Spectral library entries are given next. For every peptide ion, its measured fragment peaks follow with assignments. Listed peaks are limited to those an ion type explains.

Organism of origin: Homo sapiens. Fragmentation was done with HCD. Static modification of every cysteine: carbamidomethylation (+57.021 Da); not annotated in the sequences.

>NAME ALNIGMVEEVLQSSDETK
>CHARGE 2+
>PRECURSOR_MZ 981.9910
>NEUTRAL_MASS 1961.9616
mz | Rel. Int. | annotation
101.07 | 15 | Q immonium
129.10 | 32 | y1-H2O
147.11 | 24 | y1
157.13 | 25 | a2
185.13 | 35 | b2
285.16 | 68 | NIG internal
299.17 | 100 | b3
384.26 | 14 | a4
412.26 | 10 | b4
469.28 | 13 | b5
579.26 | 16 | y5
583.29 | 17 | b6-NH3
600.32 | 11 | b6
666.30 | 40 | y6
682.36 | 13 | b7-NH3
699.39 | 10 | b7
777.34 | 11 | y7-NH3
794.35 | 22 | y7
907.44 | 41 | y8
1006.51 | 18 | y9
1135.56 | 28 | y10
1264.60 | 65 | y11
1363.66 | 46 | y12
1494.70 | 18 | y13
1551.73 | 63 | y14
Match confidence: 99%

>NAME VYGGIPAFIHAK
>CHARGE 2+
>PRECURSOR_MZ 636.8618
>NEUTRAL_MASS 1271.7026
mz | Rel. Int. | annotation
110.07 | 4 | H immonium
129.10 | 2 | y1-H2O
136.08 | 48 | Y immonium
169.10 | 3 | PA internal
200.14 | 3 | y2-H2O
209.11 | 3 | HA internal
221.09 | 2 | YG internal
228.14 | 4 | GGI internal
235.15 | 45 | a2
263.14 | 14 | b2
278.12 | 14 | YGG internal
316.17 | 8 | PAF internal
320.16 | 4 | b3
337.20 | 2 | y3-H2O
349.19 | 2 | a4
355.21 | 26 | y3
377.18 | 16 | b4
391.20 | 14 | YGGI internal
392.23 | 9 | y7^2+
462.27 | 14 | a5
468.29 | 6 | y4
490.27 | 3 | b5
566.31 | 15 | PAFIH internal
615.37 | 4 | y5
686.40 | 3 | y6
783.46 | 100 | y7
953.56 | 2 | y9
1010.58 | 35 | y10
Match confidence: 99%